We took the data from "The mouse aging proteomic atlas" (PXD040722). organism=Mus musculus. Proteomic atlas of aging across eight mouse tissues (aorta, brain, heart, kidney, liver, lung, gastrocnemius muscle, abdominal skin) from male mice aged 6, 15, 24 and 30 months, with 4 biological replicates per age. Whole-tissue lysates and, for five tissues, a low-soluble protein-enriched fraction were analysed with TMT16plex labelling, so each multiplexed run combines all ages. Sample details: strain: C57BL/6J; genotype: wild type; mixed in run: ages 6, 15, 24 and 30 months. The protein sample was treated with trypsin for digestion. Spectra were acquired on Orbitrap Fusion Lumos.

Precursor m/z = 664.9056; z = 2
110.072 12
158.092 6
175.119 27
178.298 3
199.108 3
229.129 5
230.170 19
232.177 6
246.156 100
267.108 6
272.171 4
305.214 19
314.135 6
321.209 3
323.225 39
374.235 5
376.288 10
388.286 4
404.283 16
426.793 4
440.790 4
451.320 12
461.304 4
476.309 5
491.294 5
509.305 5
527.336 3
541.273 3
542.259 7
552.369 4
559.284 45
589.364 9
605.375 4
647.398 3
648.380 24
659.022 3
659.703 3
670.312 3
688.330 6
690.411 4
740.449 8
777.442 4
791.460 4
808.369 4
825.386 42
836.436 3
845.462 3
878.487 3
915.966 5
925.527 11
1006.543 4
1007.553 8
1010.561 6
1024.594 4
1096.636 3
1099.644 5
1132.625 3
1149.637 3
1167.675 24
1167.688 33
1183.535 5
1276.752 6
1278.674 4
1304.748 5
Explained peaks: 451.320 (y1 +K[+304.2071]), 552.369 (y2 +T), 740.449 (y4 +TS), 925.527 (y6 +GQ), 404.283 (b1 +[+304.2071]-V), 461.304 (b2 +G), 589.364 (b3 +Q), 690.411 (b4 +T), 777.442 (b5 +S), 878.487 (b6 +T), 376.288 (a1), 305.214 (tag ion)
Rank 1: [+304.2071]-VGQTSTK[+304.2071]
Estimated confidence: very likely
Calculated monoisotopic mass: 1327.7957 Da
Mass error: +0.7 ppm
Bonds covered: 6 of 6
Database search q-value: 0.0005
Organism: Mus musculus
Measured neutral mass: 1327.797 Da